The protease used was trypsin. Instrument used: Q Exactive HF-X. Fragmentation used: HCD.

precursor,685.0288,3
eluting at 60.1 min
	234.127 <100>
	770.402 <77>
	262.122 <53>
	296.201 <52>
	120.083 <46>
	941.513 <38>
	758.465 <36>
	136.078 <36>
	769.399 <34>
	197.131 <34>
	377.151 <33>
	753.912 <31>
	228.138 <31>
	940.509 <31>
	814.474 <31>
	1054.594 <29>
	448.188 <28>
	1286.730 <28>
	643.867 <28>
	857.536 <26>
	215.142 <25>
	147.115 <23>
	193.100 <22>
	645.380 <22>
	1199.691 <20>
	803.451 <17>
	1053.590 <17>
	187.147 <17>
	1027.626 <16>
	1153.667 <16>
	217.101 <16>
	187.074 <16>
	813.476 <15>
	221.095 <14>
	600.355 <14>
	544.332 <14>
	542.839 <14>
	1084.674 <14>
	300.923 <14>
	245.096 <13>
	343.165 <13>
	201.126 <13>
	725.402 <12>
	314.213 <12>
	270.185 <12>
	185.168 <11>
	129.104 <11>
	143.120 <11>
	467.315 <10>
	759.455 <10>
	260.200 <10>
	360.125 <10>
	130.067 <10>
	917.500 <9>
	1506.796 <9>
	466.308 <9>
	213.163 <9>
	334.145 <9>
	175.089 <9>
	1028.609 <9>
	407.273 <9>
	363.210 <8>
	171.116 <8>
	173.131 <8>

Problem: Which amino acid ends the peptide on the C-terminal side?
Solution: Residue: lysine (K).

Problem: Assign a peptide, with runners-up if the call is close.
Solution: {"NFDAVGYSN[Deamidated]GGLVLTHFLK": "confident"}

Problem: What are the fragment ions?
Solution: 147.115 y1, 260.200 y2, 407.273 y3, 544.332 y4, 645.380 y5, 758.465 y6, 857.536 y7, 1084.674 y10, 542.839 y10 2+, 1199.691 y11, 600.355 y11 2+, 1286.730 y12, 643.867 y12 2+, 725.402 y13 2+, 753.912 y14 2+, 803.451 y15 2+, 262.122 b2, 377.151 b3, 448.188 b4, 129.104 y1-H2O, 245.096 b2-NH3, 360.125 b3-NH3, 234.127 a2, 143.120 AV-CO internal, 171.116 AV internal, 185.168 LV-CO internal, 187.074 DA internal, 187.147 LT-CO internal, 193.100 GY-CO internal, 197.131 LT-H2O internal, 213.163 LV internal, 215.142 LT internal, 221.095 GY internal, 228.138 AVG internal, 270.185 GLV internal, 296.201 VLT-H2O internal, 314.213 VLT internal, 334.145 FDA internal, 343.165 DAVG internal, 120.083 immonium F, 136.078 immonium Y

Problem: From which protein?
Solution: Alpha/beta hydrolase (CNY62_03750, A0A1D2JTM7, Brochothrix thermosphacta), residues 133 to 151 (not unique: other genes encoding it, 1).